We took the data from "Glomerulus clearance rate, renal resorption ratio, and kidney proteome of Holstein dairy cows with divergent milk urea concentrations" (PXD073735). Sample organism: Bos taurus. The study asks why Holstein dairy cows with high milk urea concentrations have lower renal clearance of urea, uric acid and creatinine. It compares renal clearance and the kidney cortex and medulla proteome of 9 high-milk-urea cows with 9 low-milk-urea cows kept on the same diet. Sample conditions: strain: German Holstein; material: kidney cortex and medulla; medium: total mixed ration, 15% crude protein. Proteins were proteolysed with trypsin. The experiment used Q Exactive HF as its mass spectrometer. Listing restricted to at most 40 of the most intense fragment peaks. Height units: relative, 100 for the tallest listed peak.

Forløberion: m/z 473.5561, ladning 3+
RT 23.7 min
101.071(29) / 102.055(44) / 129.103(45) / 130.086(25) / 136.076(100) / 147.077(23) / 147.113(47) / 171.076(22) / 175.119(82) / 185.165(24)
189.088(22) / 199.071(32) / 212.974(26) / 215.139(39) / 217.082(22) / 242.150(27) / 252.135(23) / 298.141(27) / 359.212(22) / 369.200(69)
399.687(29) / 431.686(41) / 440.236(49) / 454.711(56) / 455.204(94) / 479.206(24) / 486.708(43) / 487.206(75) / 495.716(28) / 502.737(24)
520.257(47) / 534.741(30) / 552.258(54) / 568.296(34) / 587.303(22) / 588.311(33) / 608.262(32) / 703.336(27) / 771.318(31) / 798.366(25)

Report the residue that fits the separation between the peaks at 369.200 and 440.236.
A difference of 71.036 is observed; it matches alanine (A), residue mass 71.037.

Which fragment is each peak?
mz,ion
101.071,Imm-Q
102.055,a1
175.119,y1
189.088,a2
199.071,b2-H2O
217.082,b2
298.141,b3-H2O
369.200,y3
399.687,y7-CH4SO 2+
431.686,y7 2+
440.236,y4
487.206,y8-NH3 2+
495.716,y8 2+
520.257,y9-CH4SO 2+
552.258,y9 2+
568.296,y5
798.366,y7-CH4SO

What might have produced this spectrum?
ESVLQM[Oxidation]M[Oxidation]QAGHR [0.99]

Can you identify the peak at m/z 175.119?
The peak at m/z 175.119 is y1: the last residue (R), charge 1+.